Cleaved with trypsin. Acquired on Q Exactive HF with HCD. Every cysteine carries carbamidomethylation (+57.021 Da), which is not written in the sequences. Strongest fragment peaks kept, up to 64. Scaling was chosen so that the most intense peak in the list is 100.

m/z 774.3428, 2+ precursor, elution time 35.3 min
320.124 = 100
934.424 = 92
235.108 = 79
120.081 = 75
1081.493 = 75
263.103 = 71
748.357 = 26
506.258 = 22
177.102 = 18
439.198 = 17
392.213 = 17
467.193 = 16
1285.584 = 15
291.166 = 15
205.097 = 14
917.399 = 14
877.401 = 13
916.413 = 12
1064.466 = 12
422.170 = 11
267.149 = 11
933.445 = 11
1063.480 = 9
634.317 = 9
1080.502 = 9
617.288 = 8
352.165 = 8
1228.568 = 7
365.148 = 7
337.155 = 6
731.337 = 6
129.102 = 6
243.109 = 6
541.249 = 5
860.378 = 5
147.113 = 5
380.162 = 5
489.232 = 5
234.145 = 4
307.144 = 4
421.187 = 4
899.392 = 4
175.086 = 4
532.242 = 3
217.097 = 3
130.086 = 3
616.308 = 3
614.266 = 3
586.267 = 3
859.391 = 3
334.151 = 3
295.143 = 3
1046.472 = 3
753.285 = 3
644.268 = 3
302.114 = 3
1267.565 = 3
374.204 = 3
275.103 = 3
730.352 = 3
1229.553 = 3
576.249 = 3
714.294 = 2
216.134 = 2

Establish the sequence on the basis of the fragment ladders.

The neutral mass calculated from the precursor m/z 774.3428 and charge 2+ is 1546.671 Da.

y-ion ladder, read starting at the C-terminus, from H2O plus a proton (19.018):
y1 147.113: +128.095 = K
y2 234.145: +87.032 = S
y3 291.166: +57.021 = G
y4 392.213: +101.047 = T
y5 506.258: +114.045 = N
y6 634.317: +128.059 = Q
y7 748.357: +114.040 = N
y8 877.401: +129.044 = maybe E
y9 934.424: +57.023 = G
y10 1081.493: +147.069 = F
y11 1228.568: +147.075 = F
y12 1285.584: +57.016 = G
End of the y ladder to MH+: 262.09 = a gap consistent with D + F, or M + M

From the N-terminus, the b series, with one proton (1.007) as its origin:
b2 263.103: +262.096 = a gap consistent with D + F, or M + M
b3 320.124: +57.021 = G
b4 467.193: +147.069 = F
b5 614.266: +147.073 = F

Result: <gap 262.096>GFFG<gap 129.044>NQNTGSK, incomplete where a mass is shown.

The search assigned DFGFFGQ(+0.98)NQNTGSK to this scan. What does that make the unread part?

- DF: calculated 262.095, observed 262.096
- Q(+0.98): calculated 129.043, observed 129.044
The whole peptide comes to 1546.669 Da, against 1546.671 measured.

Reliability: 0.98
Assignments: 147.113 [y1]; 234.145 [y2]; 291.166 [y3]; 392.213 [y4]; 506.258 [y5]; 634.317 [y6]; 748.357 [y7]; 877.401 [y8]; 934.424 [y9]; 1081.493 [y10]; 541.249 [y10^2]; 1228.568 [y11]; 1285.584 [y12]; 263.103 [b2]; 320.124 [b3]; 467.193 [b4]; 614.266 [b5]; 129.102 [y1-H2O]; 130.086 [y1-NH3]; 216.134 [y2-H2O]; 374.204 [y4-H2O]; 489.232 [y5-NH3]; 616.308 [y6-H2O]; 617.288 [y6-NH3]; 730.352 [y7-H2O]; 731.337 [y7-NH3]; 859.391 [y8-H2O]; 860.378 [y8-NH3]; 916.413 [y9-H2O]; 917.399 [y9-NH3]; 1063.480 [y10-H2O]; 1064.466 [y10-NH3]; 532.242 [y10-H2O^2]; 1267.565 [y12-H2O]; 302.114 [b3-H2O]; 235.108 [a2]; 439.198 [a4]; 586.267 [a5]; 177.102 [FG-CO internal]; 205.097 [FG internal]; 243.109 [NQ internal]; 267.149 [FF-CO internal]; 295.143 [FF internal]; 352.165 [FGF internal]; 120.081 [imm F]